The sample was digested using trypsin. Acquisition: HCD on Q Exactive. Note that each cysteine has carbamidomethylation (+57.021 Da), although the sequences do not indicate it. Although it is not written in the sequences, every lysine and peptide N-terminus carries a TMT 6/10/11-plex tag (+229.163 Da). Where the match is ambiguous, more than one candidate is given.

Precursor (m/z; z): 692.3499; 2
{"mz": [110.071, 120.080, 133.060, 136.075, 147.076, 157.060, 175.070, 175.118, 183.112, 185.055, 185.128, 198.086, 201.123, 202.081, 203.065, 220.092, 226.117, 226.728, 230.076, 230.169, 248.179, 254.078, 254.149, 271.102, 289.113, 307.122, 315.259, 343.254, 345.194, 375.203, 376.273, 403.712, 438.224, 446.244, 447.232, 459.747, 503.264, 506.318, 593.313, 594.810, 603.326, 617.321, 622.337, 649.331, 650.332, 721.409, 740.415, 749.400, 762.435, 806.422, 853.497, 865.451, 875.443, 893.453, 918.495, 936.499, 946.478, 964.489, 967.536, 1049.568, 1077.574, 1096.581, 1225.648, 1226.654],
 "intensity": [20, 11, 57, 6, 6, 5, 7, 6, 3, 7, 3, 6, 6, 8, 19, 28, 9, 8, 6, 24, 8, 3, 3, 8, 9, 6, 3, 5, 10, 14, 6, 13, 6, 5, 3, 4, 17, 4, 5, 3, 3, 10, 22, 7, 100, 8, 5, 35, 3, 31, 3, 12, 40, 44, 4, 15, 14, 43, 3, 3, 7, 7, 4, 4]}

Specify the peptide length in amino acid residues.
12 residues long.

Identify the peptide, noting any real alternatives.
DTGFVGSALSSN (99%)

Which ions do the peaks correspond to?
133.060 y1, 220.092 y2, 307.122 y3, 345.194 b1, 446.244 b2, 503.264 b3, 650.332 b4, 749.400 b5, 806.422 b6, 893.453 b7, 964.489 b8, 1077.574 b9, 202.081 y2-H2O, 203.065 y2-NH3, 289.113 y3-H2O, 875.443 b7-H2O, 946.478 b8-H2O, 622.337 a4, 721.409 a5, 865.451 a7, 936.499 a8, 1049.568 a9, 147.076 internal SS-CO, 157.060 internal SS-H2O, 175.070 internal SS, 183.112 internal LS-H2O, 185.128 internal AL, 201.123 internal LS, 120.080 Imm-F, 230.169 whole tag

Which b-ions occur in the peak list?
b1, b2, b3, b4, b5, b6, b7, b8 and b9.

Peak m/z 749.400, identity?
m/z 749.400 is due to b5, that is, the first 5 residues (DTGFV), charge 1+.

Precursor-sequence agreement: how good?
m/z calculated: 692.3513. Resulting error: -2.0 ppm.

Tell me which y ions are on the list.
y1, y2 and y3.